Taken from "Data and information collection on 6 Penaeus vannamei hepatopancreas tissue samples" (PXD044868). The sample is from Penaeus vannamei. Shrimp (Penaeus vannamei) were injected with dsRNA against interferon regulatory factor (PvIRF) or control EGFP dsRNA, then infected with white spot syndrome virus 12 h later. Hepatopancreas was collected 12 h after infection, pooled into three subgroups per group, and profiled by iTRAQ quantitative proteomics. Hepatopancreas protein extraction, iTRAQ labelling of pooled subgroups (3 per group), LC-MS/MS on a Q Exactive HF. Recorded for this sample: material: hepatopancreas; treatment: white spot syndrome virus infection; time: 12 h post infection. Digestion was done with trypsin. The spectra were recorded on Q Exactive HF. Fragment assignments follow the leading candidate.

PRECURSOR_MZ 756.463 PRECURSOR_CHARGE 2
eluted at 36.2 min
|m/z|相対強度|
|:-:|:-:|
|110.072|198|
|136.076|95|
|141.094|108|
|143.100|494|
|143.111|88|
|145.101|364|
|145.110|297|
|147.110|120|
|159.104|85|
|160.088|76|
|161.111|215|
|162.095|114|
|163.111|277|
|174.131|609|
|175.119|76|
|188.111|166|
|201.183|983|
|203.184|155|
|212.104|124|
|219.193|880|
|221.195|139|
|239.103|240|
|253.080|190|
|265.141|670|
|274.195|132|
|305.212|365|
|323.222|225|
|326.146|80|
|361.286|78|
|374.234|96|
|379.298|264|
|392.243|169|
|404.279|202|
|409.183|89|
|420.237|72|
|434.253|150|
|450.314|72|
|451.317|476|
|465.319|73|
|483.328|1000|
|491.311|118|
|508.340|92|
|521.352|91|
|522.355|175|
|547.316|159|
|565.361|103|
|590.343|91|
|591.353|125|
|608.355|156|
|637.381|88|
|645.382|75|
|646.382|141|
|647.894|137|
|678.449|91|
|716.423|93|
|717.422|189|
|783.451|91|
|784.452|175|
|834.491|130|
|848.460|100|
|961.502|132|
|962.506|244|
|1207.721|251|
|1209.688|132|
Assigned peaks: 451.317 (y1) | 508.340 (y2) | 565.361 (y3) | 678.449 (y4) | 392.243 (b1) | 491.311 (b2) | 834.491 (b5) | 305.212 (intact tag)
ID: (+304.21)-SVTLELGGK(+304.21)
Probability correct: 90%
Competing matches: none
Mods: an iTRAQ 8-plex tag on the N-terminus and an iTRAQ 8-plex tag on K9; Elemental formula: C53[13C]14H118N16[15N]2O20; Calculated mass: 1510.9180 Da; Share of listed intensity explained: 11%; Bonds covered: 6 of 8; Protein's organism: Penaeus vannamei; Neutral mass: 1510.911 Da; Order not fixed by the main ion series: T3-E5